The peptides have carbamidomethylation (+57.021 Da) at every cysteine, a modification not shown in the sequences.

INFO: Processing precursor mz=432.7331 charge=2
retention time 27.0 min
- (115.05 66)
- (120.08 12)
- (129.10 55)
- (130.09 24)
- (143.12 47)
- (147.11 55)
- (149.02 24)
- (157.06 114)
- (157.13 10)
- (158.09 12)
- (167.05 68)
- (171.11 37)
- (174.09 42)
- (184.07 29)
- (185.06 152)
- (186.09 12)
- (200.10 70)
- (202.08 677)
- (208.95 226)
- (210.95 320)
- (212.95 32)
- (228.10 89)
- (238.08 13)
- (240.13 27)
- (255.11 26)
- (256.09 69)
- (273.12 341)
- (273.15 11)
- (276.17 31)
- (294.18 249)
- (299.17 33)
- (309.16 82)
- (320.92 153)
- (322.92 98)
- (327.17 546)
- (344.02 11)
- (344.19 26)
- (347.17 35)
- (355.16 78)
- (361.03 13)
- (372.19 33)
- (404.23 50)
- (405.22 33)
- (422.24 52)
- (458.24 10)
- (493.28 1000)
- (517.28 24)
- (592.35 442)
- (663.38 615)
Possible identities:
- SNAVAQFK, 0.99
Modifications: none
Molecular formula: C38H61N11O12
Calculated mass: 863.4501 Da
Precursor mass error: +1.8 ppm
Bonds covered: 6 of 7
From protein: Trafficking protein particle complex subunit 11 (TRAPPC11, Q7Z392)
Species: Homo sapiens
Observed mass: 863.452 Da
Residues whose order the peaks leave open: S1-N2
Interpreted peaks: 147.11 (y1), 294.18 (y2), 422.24 (y3), 493.28 (y4), 592.35 (y5), 663.38 (y6), 202.08 (b2), 273.12 (b3), 372.19 (b4), 129.10 (y1-H2O), 130.09 (y1-NH3), 276.17 (y2-H2O), 404.23 (y3-H2O), 405.22 (y3-NH3), 184.07 (b2-H2O), 185.06 (b2-NH3), 255.11 (b3-H2O), 256.09 (b3-NH3), 355.16 (b4-NH3), 174.09 (a2), 344.19 (a4), 143.12 (int AV-CO), 158.09 (int NA-CO), 171.11 (int AV), 186.09 (int NA), 200.10 (int AQ), 299.17 (int VAQ), 347.17 (int AQF), 120.08 (imm. F)

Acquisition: The biological source of the sample is Homo sapiens. Which fragmentation method? HCD.